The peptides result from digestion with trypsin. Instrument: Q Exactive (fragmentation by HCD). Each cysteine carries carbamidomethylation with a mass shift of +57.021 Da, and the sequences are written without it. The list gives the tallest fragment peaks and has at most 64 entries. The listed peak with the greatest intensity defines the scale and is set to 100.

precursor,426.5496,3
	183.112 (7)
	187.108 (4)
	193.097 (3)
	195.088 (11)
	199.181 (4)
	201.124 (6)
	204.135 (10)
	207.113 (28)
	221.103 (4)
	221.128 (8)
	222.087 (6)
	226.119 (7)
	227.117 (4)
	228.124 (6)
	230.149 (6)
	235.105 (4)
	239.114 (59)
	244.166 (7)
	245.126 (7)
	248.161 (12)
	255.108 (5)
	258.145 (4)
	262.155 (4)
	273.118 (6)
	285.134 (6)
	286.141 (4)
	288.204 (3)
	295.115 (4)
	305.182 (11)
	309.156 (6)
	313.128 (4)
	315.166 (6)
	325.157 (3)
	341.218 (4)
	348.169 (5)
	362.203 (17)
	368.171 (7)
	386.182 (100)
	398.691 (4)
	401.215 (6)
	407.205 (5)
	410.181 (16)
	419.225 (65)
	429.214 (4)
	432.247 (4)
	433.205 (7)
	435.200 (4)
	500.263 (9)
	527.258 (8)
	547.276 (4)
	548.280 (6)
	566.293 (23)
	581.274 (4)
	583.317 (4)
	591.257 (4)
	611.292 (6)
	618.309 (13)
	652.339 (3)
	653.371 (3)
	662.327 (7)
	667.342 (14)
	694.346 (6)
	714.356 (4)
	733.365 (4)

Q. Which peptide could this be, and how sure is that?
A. THFPQTFGGGTK, 0.99

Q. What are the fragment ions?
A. 221.10 is b2-H2O, 226.12 is internal PQ, 230.15 is y2-H2O, 239.11 is b2, 245.13 is internal FP, 248.16 is y2, 273.12 is internal GGGT, 285.13 is internal HF, 305.18 is y3, 362.20 is y4, 368.17 is b3-H2O, 386.18 is b3, 401.22 is y5-H2O, 419.23 is y5, 548.28 is y6-H2O, 566.29 is y6, 611.29 is b5, 667.34 is y7

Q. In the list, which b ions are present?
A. b2, b3 and b5.

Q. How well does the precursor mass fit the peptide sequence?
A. The error is +5.4 ppm relative to the theoretical m/z of 426.5473.